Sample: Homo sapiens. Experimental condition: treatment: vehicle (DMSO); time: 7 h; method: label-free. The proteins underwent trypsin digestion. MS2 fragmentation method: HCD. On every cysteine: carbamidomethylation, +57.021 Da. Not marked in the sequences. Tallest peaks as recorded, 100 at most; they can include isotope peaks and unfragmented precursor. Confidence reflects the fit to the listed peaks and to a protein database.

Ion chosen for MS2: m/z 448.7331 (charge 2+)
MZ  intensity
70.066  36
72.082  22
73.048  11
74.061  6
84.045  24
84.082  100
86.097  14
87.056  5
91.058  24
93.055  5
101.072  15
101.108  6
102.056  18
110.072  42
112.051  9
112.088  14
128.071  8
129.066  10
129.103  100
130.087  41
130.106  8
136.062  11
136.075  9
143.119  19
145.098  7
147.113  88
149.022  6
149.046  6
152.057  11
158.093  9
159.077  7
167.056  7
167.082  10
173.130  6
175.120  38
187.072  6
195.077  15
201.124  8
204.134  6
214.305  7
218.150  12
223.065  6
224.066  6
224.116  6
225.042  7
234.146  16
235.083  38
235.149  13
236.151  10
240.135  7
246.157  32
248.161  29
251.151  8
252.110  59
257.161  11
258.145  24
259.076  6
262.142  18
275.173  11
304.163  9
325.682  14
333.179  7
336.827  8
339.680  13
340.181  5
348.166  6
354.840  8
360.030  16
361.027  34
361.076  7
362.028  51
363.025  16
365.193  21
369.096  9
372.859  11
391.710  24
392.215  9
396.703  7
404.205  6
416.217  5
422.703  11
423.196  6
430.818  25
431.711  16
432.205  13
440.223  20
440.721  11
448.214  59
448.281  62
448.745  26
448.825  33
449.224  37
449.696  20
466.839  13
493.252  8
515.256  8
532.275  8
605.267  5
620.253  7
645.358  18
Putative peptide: NHLQEQK (confidence 99%)
Modifications: none | Monoisotopic mass: 895.4512 Da | Precursor error: +0.5 ppm | Matched intensity: 41% | Cleavages seen: 6 of 6 | Protein: Constitutive coactivator of PPAR-gamma-like protein 2 (FAM120C, Q9NX05) | Protein positions: 1080-1086 | Measured neutral mass: 895.452 Da | Residues whose order the peaks leave open: none
Marked peaks:
84.05  imm. E-18
84.08  imm. K-17
86.10  imm. L/I
87.06  a1
101.07  imm. Q
101.11  imm. K
102.06  imm. E
110.07  imm. H
129.10  y1-18
130.09  y1-17
130.11  y1-18 isotope
147.11  y1
224.12  a2
235.08  b2-17
252.11  b2
257.16  y2-18
258.15  y2-17
275.17  y2
348.17  b3-17
365.19  b3
391.71  y6^2
392.22  y6^2 isotope
440.22  p-17^2
440.72  p-17^2 isotope
493.25  b4
532.28  y4
605.27  b5-17
645.36  y5